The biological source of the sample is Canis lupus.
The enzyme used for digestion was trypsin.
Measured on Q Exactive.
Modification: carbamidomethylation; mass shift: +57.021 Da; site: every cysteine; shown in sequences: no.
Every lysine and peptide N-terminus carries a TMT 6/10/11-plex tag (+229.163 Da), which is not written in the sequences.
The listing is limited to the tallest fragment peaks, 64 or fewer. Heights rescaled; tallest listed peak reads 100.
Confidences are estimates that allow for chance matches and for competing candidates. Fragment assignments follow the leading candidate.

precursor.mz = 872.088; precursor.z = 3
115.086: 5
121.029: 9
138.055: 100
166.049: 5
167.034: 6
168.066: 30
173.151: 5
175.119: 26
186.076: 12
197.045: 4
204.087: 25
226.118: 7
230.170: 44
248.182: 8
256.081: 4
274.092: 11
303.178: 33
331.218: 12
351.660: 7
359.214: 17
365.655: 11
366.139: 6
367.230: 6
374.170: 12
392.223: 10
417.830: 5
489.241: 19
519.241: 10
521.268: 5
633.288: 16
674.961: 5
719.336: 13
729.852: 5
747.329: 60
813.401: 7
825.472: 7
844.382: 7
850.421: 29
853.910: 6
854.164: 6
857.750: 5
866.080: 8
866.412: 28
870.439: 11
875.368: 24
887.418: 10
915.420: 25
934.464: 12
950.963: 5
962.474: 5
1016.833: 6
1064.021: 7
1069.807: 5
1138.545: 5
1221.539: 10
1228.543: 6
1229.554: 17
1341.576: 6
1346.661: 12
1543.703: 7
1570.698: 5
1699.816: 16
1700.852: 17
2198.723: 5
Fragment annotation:
mz,ion
175.119,y(1) +R
303.178,y(2) +Q
489.241,y(4) +GE
875.368,y(7) +PCE
1346.661,y(10) +GGK
1699.816,y(13) +PQQ
850.421,y(13)++
934.464,y(15)++ +PA
359.214,b(1) +E
519.241,b(2) +C
633.288,b(3) +N
747.329,b(4) +N
844.382,b(5) +P
915.420,b(6) +A
870.439,b(12)++
331.218,a(1)
719.336,a(4)
887.418,a(6)
866.080,prec-H2O+++
866.412,prec-NH3+++
226.118,internal PQ
825.472,internal PQQGGK
230.170,cleaved tag
Peptide matches:
- ECNNPAPQQGGKPCEGEQR 99%
Cleavages seen: 11 of 18; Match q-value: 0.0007